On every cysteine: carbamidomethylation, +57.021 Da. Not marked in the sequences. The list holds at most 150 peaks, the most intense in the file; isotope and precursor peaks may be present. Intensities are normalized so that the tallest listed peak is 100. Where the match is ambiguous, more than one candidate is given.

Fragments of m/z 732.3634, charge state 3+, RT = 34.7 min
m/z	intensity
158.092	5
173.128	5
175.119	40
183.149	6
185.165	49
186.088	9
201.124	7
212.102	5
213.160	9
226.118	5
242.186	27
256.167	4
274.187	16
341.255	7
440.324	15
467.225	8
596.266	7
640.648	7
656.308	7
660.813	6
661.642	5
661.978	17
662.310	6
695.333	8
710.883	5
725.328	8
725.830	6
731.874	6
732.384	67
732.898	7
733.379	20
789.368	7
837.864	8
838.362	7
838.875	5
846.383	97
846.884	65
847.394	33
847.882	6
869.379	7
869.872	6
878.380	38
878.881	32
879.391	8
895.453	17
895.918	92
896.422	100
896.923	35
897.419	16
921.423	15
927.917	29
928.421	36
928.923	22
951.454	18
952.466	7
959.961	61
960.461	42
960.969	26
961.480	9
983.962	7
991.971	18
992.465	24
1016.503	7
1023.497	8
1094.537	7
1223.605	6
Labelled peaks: 175.119 is y1, 467.225 is y3, 596.266 is y4, 878.380 is y13^2+, 927.917 is y14^2+, 991.971 is y15^2+, 661.642 is y15^3+, 213.160 is b2, 341.255 is b3, 440.324 is b4, 158.092 is y1-NH3, 846.383 is y13-CH4SO^2+, 869.379 is y13-H2O^2+, 895.918 is y14-CH4SO^2+, 959.961 is y15-CH4SO^2+, 185.165 is a2, 846.884 is y13-CH4SO^2+ iso1, 869.872 is y13-H2O^2+ iso1, 878.881 is y13^2+ iso1, 896.422 is y14-CH4SO^2+ iso1, 896.923 is y14-CH4SO^2+ iso2, 897.419 is y14-CH4SO^2+ iso3, 928.421 is y14^2+ iso1, 928.923 is y14^2+ iso2, 960.461 is y15-CH4SO^2+ iso1, 960.969 is y15-CH4SO^2+ iso2, 992.465 is y15^2+ iso1
Candidate sequences:
  VLKVNQENERLM(ox)EEYER 90%
Mods: oxidation on M12; Elemental formula: C92H151N27O33S; Precursor error: -0.2 ppm; Share of listed intensity explained: 68%; Bond coverage: 6 of 16; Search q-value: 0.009; Source protein: F-actin cross-linking protein (DPMN_090261, A0A9D4KXE1); Protein's organism: Dreissena polymorpha; Neutral mass: 2194.068 Da; Order not fixed by the main ion series: V1-L2, N5-E13, Y15-E16

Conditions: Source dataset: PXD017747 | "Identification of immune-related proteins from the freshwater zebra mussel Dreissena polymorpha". In terms of species, the sample is from Dreissena polymorpha. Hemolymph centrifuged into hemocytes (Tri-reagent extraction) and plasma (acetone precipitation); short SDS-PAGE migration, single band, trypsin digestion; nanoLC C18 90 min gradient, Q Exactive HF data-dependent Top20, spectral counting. Enzyme: trypsin. Source instrument: Q Exactive HF.